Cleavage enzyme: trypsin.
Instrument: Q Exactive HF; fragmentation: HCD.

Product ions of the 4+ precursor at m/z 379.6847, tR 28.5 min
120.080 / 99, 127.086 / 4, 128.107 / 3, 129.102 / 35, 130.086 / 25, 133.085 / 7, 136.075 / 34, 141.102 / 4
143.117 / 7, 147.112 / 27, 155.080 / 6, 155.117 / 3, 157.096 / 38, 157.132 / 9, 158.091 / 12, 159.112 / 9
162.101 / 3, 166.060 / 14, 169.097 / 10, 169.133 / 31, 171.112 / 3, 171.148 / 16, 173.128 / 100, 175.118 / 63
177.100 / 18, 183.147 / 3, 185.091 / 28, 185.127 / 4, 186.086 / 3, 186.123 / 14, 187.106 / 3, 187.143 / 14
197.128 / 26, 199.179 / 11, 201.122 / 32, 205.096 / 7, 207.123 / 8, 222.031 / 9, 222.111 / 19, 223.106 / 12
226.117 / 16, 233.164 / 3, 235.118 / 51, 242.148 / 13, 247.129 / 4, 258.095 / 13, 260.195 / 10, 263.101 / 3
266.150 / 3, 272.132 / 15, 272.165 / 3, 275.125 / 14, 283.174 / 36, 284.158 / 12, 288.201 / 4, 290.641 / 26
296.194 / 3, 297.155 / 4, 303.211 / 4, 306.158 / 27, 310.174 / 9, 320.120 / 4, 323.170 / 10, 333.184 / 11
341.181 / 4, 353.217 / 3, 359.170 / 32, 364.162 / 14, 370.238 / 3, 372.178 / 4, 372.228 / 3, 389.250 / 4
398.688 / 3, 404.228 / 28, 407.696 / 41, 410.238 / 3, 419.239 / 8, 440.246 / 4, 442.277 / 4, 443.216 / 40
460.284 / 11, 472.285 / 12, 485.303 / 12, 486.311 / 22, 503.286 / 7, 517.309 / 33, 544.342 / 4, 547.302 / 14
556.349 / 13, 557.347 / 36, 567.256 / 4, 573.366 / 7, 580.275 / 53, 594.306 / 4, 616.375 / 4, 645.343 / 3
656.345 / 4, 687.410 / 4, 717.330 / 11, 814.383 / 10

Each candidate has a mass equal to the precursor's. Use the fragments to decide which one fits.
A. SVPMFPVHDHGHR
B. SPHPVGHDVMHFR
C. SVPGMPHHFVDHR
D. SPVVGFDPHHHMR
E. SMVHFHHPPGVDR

D. Matched b and y ion counts: 3 for A, 2 for B, 4 for C, 15 for D and 1 for E.

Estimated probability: 0.99
Ion assignments:
120.080 → imm F
157.096 → a2
158.091 → y1-NH3
175.118 → y1
185.091 → b2
222.111 → y3^2+
266.150 → b3-H2O
272.132 → y6^3+
284.158 → b3
290.641 → y4^2+
296.194 → int(PVV)
306.158 → y2
320.120 → int(GFD)
353.217 → int(PVVG)
359.170 → y5^2+
372.178 → int(PHH)
407.696 → y6^2+
440.246 → b5
443.216 → y3
567.256 → y9^2+
580.275 → y4
717.330 → y5
814.383 → y6